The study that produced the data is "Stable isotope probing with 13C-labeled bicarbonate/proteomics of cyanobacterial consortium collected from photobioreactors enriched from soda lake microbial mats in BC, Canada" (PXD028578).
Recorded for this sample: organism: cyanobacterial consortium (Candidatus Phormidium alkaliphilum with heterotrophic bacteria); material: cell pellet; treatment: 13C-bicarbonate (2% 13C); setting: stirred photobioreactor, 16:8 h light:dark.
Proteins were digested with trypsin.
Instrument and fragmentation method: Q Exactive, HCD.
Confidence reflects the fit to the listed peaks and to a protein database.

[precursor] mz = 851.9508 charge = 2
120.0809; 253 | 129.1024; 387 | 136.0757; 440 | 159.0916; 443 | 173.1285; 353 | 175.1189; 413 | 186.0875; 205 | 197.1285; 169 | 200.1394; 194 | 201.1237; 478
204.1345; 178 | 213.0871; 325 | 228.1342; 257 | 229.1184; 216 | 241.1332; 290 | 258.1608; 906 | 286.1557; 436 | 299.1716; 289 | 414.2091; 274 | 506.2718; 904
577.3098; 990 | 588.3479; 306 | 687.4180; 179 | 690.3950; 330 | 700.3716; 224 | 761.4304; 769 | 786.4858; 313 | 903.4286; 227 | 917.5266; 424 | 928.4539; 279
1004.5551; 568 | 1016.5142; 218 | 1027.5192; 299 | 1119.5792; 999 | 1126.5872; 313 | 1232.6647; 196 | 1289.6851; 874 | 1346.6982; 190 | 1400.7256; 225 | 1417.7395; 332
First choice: WVQGIDSGVAIAPSFR
ID confidence: 0.99
Mods: none
Monoisotopic mass: 1701.8839 Da
Mass error: +1.9 ppm
Matched intensity: 73%
Bond coverage: 11 of 15
Precursor neutral mass: 1701.887 Da
Marked peaks: y(1) +R 175.12; y(4) +PSF 506.27; y(5) +A 577.31; y(6) +I 690.40; y(7) +A 761.43; y(9) +GV 917.53; y(10) +S 1004.56; y(11) +D 1119.58; y(12) +I 1232.66; y(13) +G 1289.69; y(14) +Q 1417.74; b(2) +WV 286.16; b(3) +Q 414.21; b(11) 1126.59; y(14)-NH3 1400.73; y(14)-H2O^2 700.37; a(2) 258.16; internal-QG 186.09; internal-VQ-CO 200.14; internal-ID-CO 201.12; internal-VQ 228.13; internal-ID 229.12; internal-QGI 299.17; immonium F 120.08; immonium W 159.09